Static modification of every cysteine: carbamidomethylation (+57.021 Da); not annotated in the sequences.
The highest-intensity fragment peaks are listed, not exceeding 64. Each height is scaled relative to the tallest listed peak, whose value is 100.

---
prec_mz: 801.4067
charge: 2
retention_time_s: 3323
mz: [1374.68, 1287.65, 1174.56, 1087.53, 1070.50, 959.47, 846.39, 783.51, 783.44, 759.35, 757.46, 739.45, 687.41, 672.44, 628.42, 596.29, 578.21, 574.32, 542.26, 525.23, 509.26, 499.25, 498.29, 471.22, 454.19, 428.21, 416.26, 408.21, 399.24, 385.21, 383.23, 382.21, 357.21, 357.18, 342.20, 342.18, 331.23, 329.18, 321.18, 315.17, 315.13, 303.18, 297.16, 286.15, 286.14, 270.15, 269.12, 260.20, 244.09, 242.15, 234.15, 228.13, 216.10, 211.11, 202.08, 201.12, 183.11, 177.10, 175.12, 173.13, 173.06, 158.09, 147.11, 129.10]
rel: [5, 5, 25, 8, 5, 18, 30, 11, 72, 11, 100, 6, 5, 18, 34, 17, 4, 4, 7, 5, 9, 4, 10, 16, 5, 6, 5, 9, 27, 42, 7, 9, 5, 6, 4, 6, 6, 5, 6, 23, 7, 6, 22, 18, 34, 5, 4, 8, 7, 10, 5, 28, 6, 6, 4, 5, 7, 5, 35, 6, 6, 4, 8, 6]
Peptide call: LNSLSQLSYSTSSSK, probability 0.99
Theoretical neutral mass: 1600.7944 Da | Share of listed intensity explained: 29% | Protein match: Ankycorbin (RAI14, Q9P0K7) | Observed mass: 1600.799 Da
Peak identities: y1 at 147.11; y2 at 234.15; y3 at 321.18; y4 at 408.21; y5 at 509.26; y6 at 596.29; y7 at 759.35; y8 at 846.39; y9 at 959.47; y10 at 1087.53; y11 at 1174.56; y12 at 1287.65; y13 at 1374.68; b2 at 228.13; b3 at 315.17; y1-H2O at 129.10; y10-NH3 at 1070.50; b2-NH3 at 211.11; b3-H2O at 297.16; LSQ internal at 329.18

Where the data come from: Biological source: Homo sapiens. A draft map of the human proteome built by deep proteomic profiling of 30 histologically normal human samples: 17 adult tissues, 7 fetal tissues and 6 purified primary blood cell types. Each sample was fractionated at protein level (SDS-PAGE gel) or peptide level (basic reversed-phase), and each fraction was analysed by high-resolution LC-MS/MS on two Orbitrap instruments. Recorded for this sample: clinical group: histologically normal; time: fetal; material: placenta; extract: basic reversed-phase peptide fractionation; method: basic reversed-phase fractionation, LTQ Orbitrap Elite; fraction: 20. Tandem mass spectra were obtained by HCD.